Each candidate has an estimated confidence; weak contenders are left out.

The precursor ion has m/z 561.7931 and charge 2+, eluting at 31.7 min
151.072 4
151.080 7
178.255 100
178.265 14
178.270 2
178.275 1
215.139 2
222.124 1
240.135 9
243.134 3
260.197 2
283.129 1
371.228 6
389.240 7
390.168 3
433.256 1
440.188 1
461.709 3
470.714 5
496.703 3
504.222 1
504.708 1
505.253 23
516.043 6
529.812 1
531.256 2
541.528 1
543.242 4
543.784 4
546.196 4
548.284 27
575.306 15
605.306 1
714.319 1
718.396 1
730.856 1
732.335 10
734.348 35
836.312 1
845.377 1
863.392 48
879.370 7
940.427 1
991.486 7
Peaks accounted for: y2 (260.197), y3 (389.240), y5 (575.306), b3 (433.256), b4 (548.284), b5 (605.306), b6 (734.348), b7 (863.392), b8 (991.486), y3-H2O (371.228), b4-NH3 (531.256), b7-H2O (845.377)
Assignment: RIYDGEEKI
Match probability: 0.99
Formula: C49H79N13O17 | Calculated mass: 1121.5717 Da | Backbone bonds with an ion: 6 of 8 | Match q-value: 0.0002 | Precursor neutral mass: 1121.572 Da | Stretches of unproven order: R1-Y3

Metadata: The sample was taken from Homo sapiens. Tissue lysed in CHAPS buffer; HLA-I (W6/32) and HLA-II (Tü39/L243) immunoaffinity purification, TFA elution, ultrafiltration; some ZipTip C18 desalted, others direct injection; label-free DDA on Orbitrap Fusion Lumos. Sample conditions: material: brain tumor tissue; clinical group: medulloblastoma; extract: HLA class I immunoprecipitation (W6/32). Digestion protocol: none (no protease). Acquisition details: instrument Orbitrap Fusion Lumos, fragmentation CID.